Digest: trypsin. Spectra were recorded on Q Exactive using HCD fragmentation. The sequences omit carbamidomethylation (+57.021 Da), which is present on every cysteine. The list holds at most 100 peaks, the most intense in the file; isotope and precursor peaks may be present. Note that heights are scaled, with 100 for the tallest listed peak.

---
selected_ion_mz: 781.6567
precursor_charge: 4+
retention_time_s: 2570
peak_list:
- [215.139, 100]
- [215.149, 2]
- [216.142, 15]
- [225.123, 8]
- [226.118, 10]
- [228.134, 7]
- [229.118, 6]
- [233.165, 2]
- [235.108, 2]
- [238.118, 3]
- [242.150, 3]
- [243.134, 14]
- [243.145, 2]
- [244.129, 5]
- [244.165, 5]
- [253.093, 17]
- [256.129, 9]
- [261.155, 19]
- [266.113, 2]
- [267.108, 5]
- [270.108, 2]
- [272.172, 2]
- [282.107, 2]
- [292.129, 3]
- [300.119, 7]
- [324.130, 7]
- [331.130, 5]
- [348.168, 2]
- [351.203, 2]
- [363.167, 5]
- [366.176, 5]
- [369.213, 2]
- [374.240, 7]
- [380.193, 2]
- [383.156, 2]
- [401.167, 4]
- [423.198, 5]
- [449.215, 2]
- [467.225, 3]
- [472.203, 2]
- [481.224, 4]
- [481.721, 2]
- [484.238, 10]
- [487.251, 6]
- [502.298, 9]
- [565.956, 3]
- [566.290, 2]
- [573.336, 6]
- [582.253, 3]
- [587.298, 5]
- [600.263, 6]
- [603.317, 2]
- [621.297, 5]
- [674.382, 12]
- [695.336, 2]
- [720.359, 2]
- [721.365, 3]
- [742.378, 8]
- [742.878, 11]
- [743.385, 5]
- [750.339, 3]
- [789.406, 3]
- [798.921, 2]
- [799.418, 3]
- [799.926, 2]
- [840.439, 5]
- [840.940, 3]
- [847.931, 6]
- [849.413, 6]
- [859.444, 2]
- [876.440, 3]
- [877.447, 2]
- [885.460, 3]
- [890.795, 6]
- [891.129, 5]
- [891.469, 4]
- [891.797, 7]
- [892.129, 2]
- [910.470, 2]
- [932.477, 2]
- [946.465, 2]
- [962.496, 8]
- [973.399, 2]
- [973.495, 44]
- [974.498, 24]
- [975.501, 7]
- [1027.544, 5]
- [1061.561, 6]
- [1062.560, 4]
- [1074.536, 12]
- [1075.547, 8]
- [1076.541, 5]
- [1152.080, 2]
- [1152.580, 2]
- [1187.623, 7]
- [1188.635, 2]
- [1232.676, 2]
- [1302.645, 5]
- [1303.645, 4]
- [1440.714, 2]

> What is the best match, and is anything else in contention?
ELPNPASIDHEVIVVAHDLTPSDTAQLNK
Probability: 99%

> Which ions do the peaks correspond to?
215.139 a2+
973.495 y9+
974.498 y9+ isotope
261.155 y2+
253.093 internal DH
216.142 a2+ isotope
243.134 b2+
674.382 y6+
484.238 internal PASID
256.129 internal PAS
502.298 y4+
225.123 b2-H2O+
1187.623 y11+
324.130 internal AHD
374.240 y3+
891.797 y25+++ 3rd isotope
975.501 y9+ 2nd isotope
300.119 internal PSD
228.134 internal LN
600.263 internal PSDTAQ
890.795 y25+++
573.336 y5+
487.251 y9++
229.118 internal ID
423.198 internal VAHD
244.129 y2-NH3+
366.176 internal IDH
621.297 internal PASIDH
267.108 internal HE
891.129 y25+++ isotope
401.167 internal TPSD
891.469 y25+++ 2nd isotope
467.225 internal HDLT
789.406 y7+
876.440 y8+
238.118 internal PAS-H2O
799.418 b15-NH3++ isotope
242.150 internal QL
472.203 internal PSDTA
1188.635 y11+ isotope
877.447 y8+ isotope
380.193 internal PNPA
720.359 y13++
243.145 y2-H2O+
799.926 b15-NH3++ 2nd isotope
798.921 b15-NH3++
282.107 internal PSD-H2O
369.213 internal PASI

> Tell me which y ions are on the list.
y2, y3, y4, y5, y6, y7, y8, y9, y11, y13 and y25.

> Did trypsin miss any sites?
No missed cleavages.

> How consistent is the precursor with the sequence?
theoretical_mz=781.6544; error=+3.0 ppm.